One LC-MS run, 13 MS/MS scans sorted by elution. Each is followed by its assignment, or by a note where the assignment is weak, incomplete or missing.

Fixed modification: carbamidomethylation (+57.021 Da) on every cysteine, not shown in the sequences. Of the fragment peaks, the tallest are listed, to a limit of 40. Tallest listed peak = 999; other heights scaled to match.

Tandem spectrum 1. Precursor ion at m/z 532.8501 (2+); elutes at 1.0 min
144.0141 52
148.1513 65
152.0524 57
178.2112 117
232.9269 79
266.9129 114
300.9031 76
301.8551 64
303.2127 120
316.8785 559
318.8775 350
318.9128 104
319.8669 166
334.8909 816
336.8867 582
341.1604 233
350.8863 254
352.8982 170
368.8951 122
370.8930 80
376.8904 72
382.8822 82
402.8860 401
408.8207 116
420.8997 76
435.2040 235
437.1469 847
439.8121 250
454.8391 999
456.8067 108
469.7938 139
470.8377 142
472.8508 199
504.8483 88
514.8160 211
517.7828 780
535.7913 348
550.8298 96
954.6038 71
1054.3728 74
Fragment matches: nothing assigned
Interpretation: no reliable match
Measured neutral mass: 1063.686 Da

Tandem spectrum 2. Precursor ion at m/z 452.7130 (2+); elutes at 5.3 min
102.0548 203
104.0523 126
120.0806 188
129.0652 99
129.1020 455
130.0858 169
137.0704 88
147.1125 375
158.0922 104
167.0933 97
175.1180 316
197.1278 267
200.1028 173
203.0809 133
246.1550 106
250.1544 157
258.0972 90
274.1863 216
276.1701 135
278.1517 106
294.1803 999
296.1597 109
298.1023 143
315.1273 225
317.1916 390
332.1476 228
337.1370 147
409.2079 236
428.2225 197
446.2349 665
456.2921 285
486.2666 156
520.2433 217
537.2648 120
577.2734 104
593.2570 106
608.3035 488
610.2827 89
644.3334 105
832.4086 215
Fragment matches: nothing assigned
Interpretation: no reliable match
Measured neutral mass: 903.411 Da

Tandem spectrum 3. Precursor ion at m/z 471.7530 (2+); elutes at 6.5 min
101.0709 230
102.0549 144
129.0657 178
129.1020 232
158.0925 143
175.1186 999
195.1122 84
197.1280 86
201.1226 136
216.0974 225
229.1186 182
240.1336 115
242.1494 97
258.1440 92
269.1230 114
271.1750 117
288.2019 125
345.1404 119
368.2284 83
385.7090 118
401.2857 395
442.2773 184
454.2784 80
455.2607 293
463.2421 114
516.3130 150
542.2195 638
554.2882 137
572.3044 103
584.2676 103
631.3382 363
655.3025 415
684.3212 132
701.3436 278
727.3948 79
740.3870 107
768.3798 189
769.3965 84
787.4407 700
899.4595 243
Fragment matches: nothing assigned
Interpretation: not identified
Measured neutral mass: 941.491 Da

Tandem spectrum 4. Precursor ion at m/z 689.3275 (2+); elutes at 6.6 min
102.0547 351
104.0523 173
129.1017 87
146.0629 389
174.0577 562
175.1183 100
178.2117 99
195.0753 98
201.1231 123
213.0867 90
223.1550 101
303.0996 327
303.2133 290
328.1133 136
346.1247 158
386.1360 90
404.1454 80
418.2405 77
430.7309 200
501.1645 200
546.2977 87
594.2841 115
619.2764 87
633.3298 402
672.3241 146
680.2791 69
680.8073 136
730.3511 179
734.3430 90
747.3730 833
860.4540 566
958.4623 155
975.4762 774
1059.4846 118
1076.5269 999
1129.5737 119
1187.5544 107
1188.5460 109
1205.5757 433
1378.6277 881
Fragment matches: nothing assigned
Interpretation: no confident match
Measured neutral mass: 1376.640 Da

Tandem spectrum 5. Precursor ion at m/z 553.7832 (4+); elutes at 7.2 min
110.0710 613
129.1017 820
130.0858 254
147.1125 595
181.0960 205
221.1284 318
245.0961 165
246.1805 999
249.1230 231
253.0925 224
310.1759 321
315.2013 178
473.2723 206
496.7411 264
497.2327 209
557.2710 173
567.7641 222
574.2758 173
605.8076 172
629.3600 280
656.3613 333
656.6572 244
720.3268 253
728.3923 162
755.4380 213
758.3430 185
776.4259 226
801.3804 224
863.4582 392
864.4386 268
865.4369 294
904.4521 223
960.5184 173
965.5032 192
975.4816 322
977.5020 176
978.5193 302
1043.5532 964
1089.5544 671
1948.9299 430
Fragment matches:
y1: 147.1125
y2: 246.1805
y8: 965.5032
b7: 758.3430
b11^2: 567.7641
y1-H2O: 129.1017
y1-NH3: 130.0858
y16-H2O^2: 864.4386
b18-H2O: 1948.9299
immonium H: 110.0710
Interpretation: IDHTGFSPHAAIYSTRPDVK (very likely)
Modified residues: none; Chemical formula: C99H150N28O30; Precursor mass error: -1.6 ppm; Explained intensity: 36%; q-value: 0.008; Measured neutral mass: 2211.104 Da

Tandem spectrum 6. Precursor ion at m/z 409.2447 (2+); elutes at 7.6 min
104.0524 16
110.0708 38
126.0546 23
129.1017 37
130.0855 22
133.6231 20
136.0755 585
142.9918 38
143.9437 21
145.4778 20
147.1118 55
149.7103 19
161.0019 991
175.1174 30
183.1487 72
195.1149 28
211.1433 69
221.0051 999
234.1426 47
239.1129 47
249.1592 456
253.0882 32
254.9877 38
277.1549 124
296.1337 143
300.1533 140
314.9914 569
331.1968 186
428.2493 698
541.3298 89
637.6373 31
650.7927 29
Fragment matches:
y1: 147.1118
y2: 234.1426
y3: 331.1968
y4: 428.2493
y5: 541.3298
b2: 277.1549
y1-H2O: 129.1017
y1-NH3: 130.0855
a2: 249.1592
immonium Y: 136.0755
Interpretation: YLLPPSK (very likely)
Modified residues: none; Chemical formula: C40H64N8O10; Precursor mass error: +0.4 ppm; Explained intensity: 40%; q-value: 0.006; Measured neutral mass: 816.475 Da

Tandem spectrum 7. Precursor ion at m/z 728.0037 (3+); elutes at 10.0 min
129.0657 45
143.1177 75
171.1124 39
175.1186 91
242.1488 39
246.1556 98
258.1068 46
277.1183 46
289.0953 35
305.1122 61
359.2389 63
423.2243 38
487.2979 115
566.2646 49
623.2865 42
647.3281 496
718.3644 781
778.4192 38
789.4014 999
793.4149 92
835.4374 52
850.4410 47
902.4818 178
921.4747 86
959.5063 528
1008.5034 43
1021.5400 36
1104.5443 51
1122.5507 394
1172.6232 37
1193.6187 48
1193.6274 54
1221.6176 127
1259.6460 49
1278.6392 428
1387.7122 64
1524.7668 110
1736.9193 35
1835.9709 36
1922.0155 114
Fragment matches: nothing assigned
Interpretation: no reliable match
Measured neutral mass: 2180.989 Da

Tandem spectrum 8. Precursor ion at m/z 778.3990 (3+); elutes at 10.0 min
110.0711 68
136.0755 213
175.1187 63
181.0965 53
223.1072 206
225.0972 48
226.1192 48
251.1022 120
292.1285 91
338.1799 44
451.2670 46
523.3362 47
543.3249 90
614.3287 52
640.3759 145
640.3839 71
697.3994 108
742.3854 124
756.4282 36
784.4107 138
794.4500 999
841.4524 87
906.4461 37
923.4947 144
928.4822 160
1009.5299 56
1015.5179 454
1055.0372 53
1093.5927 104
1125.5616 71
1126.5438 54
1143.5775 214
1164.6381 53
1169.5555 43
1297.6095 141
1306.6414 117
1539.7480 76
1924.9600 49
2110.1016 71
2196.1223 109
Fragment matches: nothing assigned
Interpretation: none found
Measured neutral mass: 2332.175 Da

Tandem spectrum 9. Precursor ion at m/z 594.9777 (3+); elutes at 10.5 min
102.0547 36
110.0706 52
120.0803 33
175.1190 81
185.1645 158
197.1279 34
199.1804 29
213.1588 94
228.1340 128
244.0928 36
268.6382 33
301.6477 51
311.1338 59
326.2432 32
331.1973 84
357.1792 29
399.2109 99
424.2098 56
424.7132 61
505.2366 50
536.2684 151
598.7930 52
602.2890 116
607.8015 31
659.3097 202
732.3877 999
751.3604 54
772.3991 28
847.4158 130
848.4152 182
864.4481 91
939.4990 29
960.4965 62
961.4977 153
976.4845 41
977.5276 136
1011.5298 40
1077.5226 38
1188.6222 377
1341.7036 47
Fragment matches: nothing assigned
Interpretation: unidentified
Measured neutral mass: 1781.911 Da

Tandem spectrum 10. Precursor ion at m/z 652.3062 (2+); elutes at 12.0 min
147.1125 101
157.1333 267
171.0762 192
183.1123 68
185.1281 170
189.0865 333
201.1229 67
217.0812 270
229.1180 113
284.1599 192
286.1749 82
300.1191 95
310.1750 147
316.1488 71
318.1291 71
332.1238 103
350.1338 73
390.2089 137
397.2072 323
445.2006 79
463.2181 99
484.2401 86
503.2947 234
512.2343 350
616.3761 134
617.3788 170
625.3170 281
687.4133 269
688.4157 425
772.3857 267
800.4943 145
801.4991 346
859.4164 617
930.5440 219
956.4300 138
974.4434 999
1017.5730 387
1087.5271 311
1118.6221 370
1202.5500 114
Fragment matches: nothing assigned
Interpretation: unknown
Measured neutral mass: 1302.598 Da

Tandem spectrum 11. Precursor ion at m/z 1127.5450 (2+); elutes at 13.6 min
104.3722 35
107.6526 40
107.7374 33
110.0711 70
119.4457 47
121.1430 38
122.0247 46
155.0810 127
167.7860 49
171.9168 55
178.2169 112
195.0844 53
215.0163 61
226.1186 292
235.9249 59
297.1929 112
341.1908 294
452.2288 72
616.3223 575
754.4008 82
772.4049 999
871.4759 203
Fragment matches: nothing assigned
Interpretation: unknown
Measured neutral mass: 2253.075 Da

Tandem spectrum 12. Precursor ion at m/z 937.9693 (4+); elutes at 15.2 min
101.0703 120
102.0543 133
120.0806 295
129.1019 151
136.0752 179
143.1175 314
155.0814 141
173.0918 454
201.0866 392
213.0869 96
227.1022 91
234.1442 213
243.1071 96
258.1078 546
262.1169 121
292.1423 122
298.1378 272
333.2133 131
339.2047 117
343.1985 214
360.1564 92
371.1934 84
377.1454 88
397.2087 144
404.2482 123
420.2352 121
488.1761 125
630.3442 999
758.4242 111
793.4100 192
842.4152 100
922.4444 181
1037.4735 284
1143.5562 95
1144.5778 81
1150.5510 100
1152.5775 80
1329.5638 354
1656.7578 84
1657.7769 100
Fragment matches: nothing assigned
Interpretation: not identified
Measured neutral mass: 3747.848 Da

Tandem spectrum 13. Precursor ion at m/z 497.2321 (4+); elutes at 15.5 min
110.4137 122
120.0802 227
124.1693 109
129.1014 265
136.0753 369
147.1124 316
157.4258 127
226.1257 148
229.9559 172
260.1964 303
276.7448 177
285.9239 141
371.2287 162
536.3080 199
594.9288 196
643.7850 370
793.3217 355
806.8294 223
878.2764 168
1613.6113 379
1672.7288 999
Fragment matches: nothing assigned
Interpretation: none found
Measured neutral mass: 1984.899 Da

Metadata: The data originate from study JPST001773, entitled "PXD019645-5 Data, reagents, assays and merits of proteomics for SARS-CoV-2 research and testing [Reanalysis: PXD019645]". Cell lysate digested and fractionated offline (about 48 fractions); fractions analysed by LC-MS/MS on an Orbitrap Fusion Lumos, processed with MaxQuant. For digestion, trypsin was used. Instrument used: Orbitrap Fusion Lumos.